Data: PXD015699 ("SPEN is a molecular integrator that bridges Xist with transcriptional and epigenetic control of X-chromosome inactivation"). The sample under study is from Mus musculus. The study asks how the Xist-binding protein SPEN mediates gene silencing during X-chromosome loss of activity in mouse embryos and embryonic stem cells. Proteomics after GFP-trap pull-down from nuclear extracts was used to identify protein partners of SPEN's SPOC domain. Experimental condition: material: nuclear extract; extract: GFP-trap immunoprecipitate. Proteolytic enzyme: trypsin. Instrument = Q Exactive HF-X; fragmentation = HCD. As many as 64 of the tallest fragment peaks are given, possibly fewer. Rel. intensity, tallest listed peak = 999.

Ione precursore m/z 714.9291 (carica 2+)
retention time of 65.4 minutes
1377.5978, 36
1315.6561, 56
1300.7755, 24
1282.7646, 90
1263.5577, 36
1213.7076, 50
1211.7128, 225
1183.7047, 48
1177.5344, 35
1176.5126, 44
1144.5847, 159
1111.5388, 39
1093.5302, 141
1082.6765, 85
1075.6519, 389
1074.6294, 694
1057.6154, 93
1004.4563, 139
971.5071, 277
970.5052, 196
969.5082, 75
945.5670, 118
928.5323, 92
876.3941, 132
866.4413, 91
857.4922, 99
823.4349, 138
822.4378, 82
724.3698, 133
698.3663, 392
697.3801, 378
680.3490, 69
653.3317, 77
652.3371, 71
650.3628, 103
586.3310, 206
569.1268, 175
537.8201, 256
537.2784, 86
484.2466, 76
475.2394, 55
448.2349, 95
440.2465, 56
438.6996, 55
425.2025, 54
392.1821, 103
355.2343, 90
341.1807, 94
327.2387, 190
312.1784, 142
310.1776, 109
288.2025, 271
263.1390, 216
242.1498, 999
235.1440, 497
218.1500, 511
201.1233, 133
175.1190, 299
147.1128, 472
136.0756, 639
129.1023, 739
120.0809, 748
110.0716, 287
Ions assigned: 147.1128 y1 | 218.1500 y2 | 448.2349 y4 | 1074.6294 y9 | 537.8201 y9 2+ | 242.1498 b3 | 355.2343 b4 | 1082.6765 b10 | 1211.7128 b11 | 1282.7646 b12 | 129.1023 y1-H2O | 201.1233 y2-NH3 | 1057.6154 y9-NH3 | 327.2387 a4 | 120.0809 F immonium
Rank 1: AGLIPIRFITEAK, probability 95%
PTMs: none
Calculated monoisotopic mass: 1427.8500 Da
Precursor error: -4.5 ppm
Share of listed intensity explained: 43%
Bonds covered: 6 of 12
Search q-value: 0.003
Protein's organism: Mus musculus